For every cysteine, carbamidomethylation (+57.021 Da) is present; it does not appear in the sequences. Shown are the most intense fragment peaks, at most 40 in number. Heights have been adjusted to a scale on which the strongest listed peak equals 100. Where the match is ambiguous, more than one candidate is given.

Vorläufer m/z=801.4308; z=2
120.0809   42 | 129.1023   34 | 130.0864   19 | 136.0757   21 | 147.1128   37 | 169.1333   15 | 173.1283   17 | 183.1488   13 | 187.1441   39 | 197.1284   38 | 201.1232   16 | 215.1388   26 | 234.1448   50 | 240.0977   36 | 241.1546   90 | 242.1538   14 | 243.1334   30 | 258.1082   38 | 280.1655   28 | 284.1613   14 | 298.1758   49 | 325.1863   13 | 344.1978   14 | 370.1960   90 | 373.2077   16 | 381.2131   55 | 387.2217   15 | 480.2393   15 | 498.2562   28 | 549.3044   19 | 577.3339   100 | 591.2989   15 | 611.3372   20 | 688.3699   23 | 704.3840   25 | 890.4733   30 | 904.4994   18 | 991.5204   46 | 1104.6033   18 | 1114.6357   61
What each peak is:
F immonium: 120.0809
y1-18: 129.1023
y1-17: 130.0864
y1: 147.1128
int PV-28: 169.1333
int LT-28: 187.1441
int PV: 197.1284
int LT: 215.1388
y2: 234.1448
int EQ-18: 240.0977
b2: 241.1546
int LE: 243.1334
int EQ: 258.1082
int QPV: 325.1863
int PVF: 344.1978
b3: 370.1960
y3: 381.2131
b4: 498.2562
y5: 577.3339
b5: 611.3372
y6-17: 688.3699
y8: 890.4733
y9: 991.5204
y10: 1104.6033
Potential peptides:
  (fo)-VLEQLTGQQPVFSK 0.85
Elemental formula: C72H116N18O23
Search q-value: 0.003
Precursor neutral mass: 1600.847 Da
Order not shown by the fragments: V1-L2, G7-Q9, P10-V11

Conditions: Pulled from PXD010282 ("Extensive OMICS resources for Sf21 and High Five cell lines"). Species listed for the study: Spodoptera frugiperda and Trichoplusia ni. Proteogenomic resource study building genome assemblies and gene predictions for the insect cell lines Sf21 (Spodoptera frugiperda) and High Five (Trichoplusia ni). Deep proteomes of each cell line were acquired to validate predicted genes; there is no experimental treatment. Recorded for this sample: strain: Sf21; material: cells; extract: tryptic peptides, high pH reversed-phase prefractionated; method: MaxQuant Andromeda peak list, HCD FTMS. Digest: trypsin. Where isotope peaks gave a fragment's charge, it was converted to its singly charged m/z.